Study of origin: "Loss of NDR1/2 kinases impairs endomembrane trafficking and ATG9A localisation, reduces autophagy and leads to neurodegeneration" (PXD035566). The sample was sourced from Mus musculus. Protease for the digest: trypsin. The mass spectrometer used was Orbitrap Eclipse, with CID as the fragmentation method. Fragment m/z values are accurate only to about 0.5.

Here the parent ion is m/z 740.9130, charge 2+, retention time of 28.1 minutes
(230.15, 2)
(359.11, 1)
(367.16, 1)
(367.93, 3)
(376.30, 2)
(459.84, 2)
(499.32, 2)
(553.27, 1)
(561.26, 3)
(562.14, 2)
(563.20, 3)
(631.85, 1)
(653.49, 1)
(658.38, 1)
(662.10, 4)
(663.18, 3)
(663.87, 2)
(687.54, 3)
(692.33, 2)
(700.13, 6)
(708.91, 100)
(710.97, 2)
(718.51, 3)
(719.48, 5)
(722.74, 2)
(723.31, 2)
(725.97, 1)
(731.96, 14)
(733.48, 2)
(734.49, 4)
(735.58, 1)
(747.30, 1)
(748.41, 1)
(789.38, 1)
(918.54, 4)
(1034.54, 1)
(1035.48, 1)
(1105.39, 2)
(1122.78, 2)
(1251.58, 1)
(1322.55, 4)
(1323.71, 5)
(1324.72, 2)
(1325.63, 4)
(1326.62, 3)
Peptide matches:
1. [TMT6plex]-AM[Oxidation]DESVARK[TMT6plex]: highly likely
Modifications: a TMT 6/10/11-plex tag on the N-terminus, oxidation on M2 and a TMT 6/10/11-plex tag on K9
Calculated monoisotopic mass: 1479.8121 Da
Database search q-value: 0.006
Protein match: Retinol dehydrogenase 14 (Rdh14, Q9ERI6)
Organism: Mus musculus
Measured neutral mass: 1479.811 Da
Interpreted peaks:
(230.15, 2) "none"
(359.11, 1) "none"
(367.16, 1) "none"
(367.93, 3) "none"
(376.30, 2) "y1"
(459.84, 2) "none"
(499.32, 2) "none"
(553.27, 1) "none"
(561.26, 3) "none"
(562.14, 2) "none"
(563.20, 3) "b3"
(631.85, 1) "none"
(653.49, 1) "none"
(658.38, 1) "none"
(662.10, 4) "none"
(663.18, 3) "none"
(663.87, 2) "none"
(687.54, 3) "none"
(692.33, 2) "b4"
(700.13, 6) "none"
(708.91, 100) "none"
(710.97, 2) "none"
(718.51, 3) "none"
(719.48, 5) "none"
(722.74, 2) "none"
(723.31, 2) "none"
(725.97, 1) "none"
(731.96, 14) "precursor-H2O++"
(733.48, 2) "none"
(734.49, 4) "none"
(735.58, 1) "none"
(747.30, 1) "none"
(748.41, 1) "none"
(789.38, 1) "none"
(918.54, 4) "y6"
(1034.54, 1) "none"
(1035.48, 1) "none"
(1105.39, 2) "none"
(1122.78, 2) "none"
(1251.58, 1) "none"
(1322.55, 4) "none"
(1323.71, 5) "none"
(1324.72, 2) "none"
(1325.63, 4) "none"
(1326.62, 3) "none"